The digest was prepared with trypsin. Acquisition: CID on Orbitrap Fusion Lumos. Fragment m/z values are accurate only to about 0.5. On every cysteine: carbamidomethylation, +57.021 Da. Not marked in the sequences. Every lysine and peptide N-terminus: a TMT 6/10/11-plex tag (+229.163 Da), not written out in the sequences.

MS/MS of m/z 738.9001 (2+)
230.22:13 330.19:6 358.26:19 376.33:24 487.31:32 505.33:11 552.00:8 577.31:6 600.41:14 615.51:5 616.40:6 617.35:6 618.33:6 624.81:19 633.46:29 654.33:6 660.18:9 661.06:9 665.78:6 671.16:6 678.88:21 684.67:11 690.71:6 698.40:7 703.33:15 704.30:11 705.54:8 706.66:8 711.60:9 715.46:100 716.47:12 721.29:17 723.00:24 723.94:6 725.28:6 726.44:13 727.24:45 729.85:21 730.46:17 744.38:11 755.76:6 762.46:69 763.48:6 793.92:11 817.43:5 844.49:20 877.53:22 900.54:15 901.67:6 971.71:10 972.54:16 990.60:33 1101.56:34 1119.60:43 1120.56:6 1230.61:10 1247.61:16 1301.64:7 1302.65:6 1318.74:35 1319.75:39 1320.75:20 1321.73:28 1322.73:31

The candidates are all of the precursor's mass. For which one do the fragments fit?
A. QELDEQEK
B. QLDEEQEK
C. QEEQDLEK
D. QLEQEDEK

Best fit: A

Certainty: 0.99
Peak assignments: b4 = 715.46, y4 = 762.46, y7 = 1119.60, b7 = 1101.56, y6 = 990.60, b2 = 487.31, y3 = 633.46, y1 = 376.33, y5 = 877.53, prec-18^2 = 729.85, b5 = 844.49, b1 = 358.26, b6 = 972.54, b3 = 600.41, b4 13C = 716.47, y2 = 505.33, y4-18 = 744.38, b4-17 = 698.40, y3-17 = 616.40, y4 13C = 763.48, a1 = 330.19, y7 13C = 1120.56, y3-18 = 615.51